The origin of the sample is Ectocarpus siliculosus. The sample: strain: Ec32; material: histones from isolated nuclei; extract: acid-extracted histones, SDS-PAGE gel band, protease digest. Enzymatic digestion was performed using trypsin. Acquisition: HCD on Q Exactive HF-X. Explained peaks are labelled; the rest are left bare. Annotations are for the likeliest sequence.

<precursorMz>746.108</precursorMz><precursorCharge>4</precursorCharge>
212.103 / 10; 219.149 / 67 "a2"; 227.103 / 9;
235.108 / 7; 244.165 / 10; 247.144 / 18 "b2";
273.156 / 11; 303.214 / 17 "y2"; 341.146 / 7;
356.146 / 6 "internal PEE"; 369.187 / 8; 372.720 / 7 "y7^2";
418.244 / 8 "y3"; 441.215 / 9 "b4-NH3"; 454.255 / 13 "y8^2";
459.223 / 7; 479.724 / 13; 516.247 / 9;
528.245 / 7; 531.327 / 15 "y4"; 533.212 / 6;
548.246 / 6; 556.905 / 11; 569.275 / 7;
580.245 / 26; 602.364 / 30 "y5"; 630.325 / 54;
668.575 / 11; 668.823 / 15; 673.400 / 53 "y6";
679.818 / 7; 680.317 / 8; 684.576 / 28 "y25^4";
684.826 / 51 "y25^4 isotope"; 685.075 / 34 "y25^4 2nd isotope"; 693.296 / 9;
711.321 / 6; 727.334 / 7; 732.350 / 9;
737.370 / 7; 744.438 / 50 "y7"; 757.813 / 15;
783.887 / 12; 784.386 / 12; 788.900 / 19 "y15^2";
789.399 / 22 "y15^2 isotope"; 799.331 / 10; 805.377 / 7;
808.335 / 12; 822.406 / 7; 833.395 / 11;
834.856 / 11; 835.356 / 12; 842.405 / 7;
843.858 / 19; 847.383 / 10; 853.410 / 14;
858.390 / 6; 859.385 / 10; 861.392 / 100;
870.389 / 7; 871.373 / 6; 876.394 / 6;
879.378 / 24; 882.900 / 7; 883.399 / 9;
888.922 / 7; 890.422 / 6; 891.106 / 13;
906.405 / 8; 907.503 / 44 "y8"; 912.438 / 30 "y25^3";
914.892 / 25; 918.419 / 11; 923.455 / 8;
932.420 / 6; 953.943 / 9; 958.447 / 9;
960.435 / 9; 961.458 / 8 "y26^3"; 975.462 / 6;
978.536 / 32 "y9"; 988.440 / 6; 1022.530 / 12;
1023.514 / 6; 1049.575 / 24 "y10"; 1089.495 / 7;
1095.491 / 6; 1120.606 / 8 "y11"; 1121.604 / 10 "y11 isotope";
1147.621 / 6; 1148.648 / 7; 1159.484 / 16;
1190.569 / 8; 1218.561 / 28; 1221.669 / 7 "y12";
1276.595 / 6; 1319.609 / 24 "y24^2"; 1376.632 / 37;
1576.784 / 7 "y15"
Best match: VFPNM[+15.9949]DVM[+15.9949]RPADPEETAAAYAAALDRK
Est. probability: 99%
Not ruled out: none found
Mods: oxidation on M5 and oxidation on M8; Elemental formula: C128H201N35O43S2; Calculated monoisotopic mass: 2980.4059 Da; Backbone bonds with an ion: 15 of 26; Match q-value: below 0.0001; Protein's organism: Ectocarpus siliculosus; Stretches of unproven order: N4-D12, P13-E15, R26-K27